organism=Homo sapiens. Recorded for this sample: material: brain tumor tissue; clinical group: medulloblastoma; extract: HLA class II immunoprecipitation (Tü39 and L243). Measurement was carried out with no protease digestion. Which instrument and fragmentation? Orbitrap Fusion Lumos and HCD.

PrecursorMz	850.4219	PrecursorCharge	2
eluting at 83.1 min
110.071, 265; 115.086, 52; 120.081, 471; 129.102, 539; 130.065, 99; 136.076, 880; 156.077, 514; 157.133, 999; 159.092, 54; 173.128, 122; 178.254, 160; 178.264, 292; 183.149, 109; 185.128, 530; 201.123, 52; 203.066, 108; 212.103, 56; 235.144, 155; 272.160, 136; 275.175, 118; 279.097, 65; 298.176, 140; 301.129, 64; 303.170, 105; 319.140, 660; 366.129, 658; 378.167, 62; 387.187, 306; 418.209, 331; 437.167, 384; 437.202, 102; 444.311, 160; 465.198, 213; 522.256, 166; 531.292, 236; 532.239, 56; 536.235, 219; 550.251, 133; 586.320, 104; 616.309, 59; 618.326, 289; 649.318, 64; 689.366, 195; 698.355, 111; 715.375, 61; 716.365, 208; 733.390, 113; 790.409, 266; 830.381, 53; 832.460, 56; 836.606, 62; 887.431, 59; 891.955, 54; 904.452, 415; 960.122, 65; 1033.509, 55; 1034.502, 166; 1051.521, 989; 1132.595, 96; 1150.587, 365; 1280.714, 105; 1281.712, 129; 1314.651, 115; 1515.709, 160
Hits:
- AISDYVFNTASLVYH	near certain
Modified residues: none; Error: +2.3 ppm; Matched intensity: 71%; Cleavages seen: 13 of 14; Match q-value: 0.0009; From protein: Lipopolysaccharide-binding protein (LBP, P18428); Protein positions: 280-294; Organism: Homo sapiens; Order not fixed by the main ion series: A1-I2
Annotated peaks: y1 = 156.077, y2 = 319.140, y3 = 418.209, y4 = 531.292, y5 = 618.326, y6 = 689.366, y7 = 790.409, y8 = 904.452, y9 = 1051.521, y10 = 1150.587, y13 = 1515.709, b2 = 185.128, b3 = 272.160, b4 = 387.187, b5 = 550.251, b6 = 649.318, y2-H2O = 301.129, y8-NH3 = 887.431, y9-H2O = 1033.509, y9-NH3 = 1034.502, b5-H2O = 532.239, a2 = 157.133, a5 = 522.256, internal IS-CO = 173.128, internal IS = 201.123, internal SD = 203.066, internal DY = 279.097, internal SDY = 366.129, internal DYV = 378.167, internal SDYV = 465.198, immonium H = 110.071, immonium F = 120.081, immonium Y = 136.076